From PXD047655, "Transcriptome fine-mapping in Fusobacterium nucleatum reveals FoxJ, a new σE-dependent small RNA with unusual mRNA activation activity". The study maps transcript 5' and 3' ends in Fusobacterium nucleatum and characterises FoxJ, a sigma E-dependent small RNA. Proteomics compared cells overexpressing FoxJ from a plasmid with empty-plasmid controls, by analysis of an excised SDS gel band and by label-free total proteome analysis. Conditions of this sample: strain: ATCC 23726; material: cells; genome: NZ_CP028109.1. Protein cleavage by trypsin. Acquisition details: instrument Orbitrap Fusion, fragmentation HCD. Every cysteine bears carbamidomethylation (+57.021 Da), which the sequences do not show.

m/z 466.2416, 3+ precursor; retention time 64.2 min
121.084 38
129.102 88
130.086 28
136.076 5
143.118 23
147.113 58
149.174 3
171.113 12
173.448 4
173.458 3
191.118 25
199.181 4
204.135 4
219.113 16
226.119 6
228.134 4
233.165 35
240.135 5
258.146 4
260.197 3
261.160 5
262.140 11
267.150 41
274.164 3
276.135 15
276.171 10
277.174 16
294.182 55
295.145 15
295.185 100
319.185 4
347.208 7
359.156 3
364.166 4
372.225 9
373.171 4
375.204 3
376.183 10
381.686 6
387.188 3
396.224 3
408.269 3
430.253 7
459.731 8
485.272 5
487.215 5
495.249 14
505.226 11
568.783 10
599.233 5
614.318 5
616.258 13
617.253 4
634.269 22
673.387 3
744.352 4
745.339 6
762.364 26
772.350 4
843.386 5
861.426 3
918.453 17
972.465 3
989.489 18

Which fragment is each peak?
m/z 129.102: y1-H2O
m/z 147.113: y1
m/z 233.165: a2
m/z 130.086: y1-NH3
m/z 762.364: y6
m/z 634.269: y5
m/z 989.489: y9
m/z 918.453: y8
m/z 276.135: internal-FAG
m/z 495.249: y9^2+
m/z 616.258: y5-H2O
m/z 505.226: y4
m/z 262.140: y2
m/z 376.183: y3
m/z 568.783: y10^2+
m/z 459.731: y8^2+
m/z 381.686: y6^2+
m/z 745.339: y6-NH3
m/z 487.215: y4-H2O
m/z 261.160: b2
m/z 228.134: internal-AGV
m/z 744.352: y6-H2O
m/z 373.171: y6-NH3^2+
m/z 972.465: y9-NH3
m/z 359.156: y3-NH3
m/z 861.426: y7
m/z 375.204: internal-FAGV
m/z 387.188: internal-KEE

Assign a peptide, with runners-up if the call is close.
IFFAGVKEENDK
Est. probability: 99%
Other candidates: -

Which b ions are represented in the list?
b2.

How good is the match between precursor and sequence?
Taking 466.2418 as the calculated m/z, the error equals -0.3 ppm.